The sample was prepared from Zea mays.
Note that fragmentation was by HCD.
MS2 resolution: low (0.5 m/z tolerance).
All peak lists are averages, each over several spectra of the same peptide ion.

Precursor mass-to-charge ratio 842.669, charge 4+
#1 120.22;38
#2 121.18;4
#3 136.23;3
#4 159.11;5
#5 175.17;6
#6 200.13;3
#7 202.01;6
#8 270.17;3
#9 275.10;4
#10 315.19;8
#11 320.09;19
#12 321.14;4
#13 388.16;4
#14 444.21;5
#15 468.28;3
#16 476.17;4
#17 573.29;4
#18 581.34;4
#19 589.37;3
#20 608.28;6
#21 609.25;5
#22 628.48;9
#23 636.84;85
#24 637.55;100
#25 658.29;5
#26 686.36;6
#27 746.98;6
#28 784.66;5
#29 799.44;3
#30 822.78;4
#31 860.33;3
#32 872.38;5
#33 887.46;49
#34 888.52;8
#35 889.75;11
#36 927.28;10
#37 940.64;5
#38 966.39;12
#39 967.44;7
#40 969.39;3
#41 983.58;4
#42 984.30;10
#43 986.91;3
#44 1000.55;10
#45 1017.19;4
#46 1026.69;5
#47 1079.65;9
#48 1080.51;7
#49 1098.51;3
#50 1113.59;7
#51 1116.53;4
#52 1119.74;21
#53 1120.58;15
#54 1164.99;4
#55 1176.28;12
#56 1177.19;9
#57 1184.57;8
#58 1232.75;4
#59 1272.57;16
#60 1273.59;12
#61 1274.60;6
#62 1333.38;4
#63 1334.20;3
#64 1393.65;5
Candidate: DGFVGLLSN[Deamidated]LIGETAHLQNDPPTYRPQEER
Posterior probability: 90%
Lower-ranked matches: -
Modified residues: deamidation on N9
Elemental formula: C147H227N41O50
Bonds covered: 12 of 29
Residues the ladder does not order: D1-F3, V4-G5, S8-N9, G12-E13, T14-A15, H16-D20, P21-R25, P26-E29
Peak annotations: imm. F 120.22, imm. Y 136.23, y1 175.17, b3 320.09, b5 476.17, b6 589.37, y10^2+ 636.84, y5 658.29, b9-NH3 887.46, b9-NH3 13C 888.52, y23^3+ 889.75, y24^3+ 927.28, y15^2+ 940.64, b10-NH3 1000.55, y17^2+ 1026.69, b11-NH3 1113.59, y19^2+ 1119.74, y20^2+ 1176.28, y21^2+ 1232.75, y10 1272.57, y10 13C 1273.59